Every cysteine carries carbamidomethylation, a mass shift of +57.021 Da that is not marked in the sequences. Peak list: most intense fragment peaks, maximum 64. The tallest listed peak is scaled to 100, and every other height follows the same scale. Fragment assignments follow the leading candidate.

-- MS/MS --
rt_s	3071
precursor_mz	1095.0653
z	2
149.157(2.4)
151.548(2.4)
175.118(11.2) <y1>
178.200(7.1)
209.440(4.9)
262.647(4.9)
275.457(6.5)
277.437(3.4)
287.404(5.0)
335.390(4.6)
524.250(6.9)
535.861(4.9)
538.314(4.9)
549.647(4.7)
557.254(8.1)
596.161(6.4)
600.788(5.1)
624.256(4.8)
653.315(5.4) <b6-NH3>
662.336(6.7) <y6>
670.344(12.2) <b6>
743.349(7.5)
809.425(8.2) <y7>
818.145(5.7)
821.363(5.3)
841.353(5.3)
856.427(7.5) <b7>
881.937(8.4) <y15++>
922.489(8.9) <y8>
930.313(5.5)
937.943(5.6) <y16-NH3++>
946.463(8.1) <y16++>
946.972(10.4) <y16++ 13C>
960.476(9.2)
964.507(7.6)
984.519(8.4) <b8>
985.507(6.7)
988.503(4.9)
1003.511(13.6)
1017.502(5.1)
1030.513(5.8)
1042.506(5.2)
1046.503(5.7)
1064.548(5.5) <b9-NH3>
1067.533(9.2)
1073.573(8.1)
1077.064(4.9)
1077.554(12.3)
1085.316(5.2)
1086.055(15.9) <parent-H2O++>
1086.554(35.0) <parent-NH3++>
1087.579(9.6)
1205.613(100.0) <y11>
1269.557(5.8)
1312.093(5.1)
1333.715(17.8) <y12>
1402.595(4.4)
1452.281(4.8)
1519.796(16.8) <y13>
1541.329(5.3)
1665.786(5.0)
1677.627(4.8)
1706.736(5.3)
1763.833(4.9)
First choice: IAIENEWKPADIFSTLGER - almost certain
Chemical formula: C99H153N25O31; Calculated monoisotopic mass: 2188.1164 Da; Precursor mass error: -0.2 ppm; Explained intensity: 52%; Cleavages seen: 9 of 18; Measured neutral mass: 2188.116 Da

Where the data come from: Recorded for this sample: run type: standard. Fragmentation was done with HCD. These are synthetic peptides, not a digest.